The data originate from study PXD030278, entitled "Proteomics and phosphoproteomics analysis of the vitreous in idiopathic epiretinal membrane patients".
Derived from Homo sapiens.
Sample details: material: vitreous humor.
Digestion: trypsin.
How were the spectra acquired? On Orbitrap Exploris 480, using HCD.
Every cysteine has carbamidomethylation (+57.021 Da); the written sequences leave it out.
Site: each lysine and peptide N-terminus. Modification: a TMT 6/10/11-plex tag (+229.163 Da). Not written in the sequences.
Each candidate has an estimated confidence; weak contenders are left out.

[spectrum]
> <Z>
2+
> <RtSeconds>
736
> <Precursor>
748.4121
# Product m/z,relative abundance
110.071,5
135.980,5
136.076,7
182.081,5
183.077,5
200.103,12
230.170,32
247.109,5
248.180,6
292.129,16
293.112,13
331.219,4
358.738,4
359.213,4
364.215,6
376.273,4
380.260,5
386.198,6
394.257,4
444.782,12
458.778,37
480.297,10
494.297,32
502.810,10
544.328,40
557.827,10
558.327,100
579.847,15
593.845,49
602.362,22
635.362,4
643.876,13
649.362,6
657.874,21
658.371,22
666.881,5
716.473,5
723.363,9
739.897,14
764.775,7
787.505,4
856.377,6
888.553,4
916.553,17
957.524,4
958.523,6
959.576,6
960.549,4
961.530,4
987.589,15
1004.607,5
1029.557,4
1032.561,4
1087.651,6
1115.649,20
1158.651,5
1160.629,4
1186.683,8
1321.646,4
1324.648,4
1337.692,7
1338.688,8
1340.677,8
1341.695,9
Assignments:
y1+ +Y	182.081
b1+ +E	359.213
b2+ +K	716.473
b3+ +A	787.505
b4+ +E	916.553
b4++	458.778
b5+ +A	987.589
b5++	494.297
b6+ +Q	1115.649
b6++	558.327
b7+ +A	1186.683
b7++	593.845
b8++ +Q	657.874
y2-H2O+	292.129
y2-NH3+	293.112
b8-NH3++	649.362
a1+	331.219
a4+	888.553
a6+	1087.651
precursor-NH3++	739.897
int. AQ	200.103
Imm-Y	136.076
cleaved tag	230.170
b8++ M+1	658.371
Leading candidate: EKAEAQAQY
ID confidence: confident
Modified residues: only the fixed ones | Elemental formula: C60[13C]8H108N14[15N]2O21 | Calculated monoisotopic mass: 1494.8084 Da | Intensity explained: 60% | Bond coverage: 8 of 8 | Species: Homo sapiens | Peptide ends: one end was not made by the enzyme | Residues the ladder does not order: none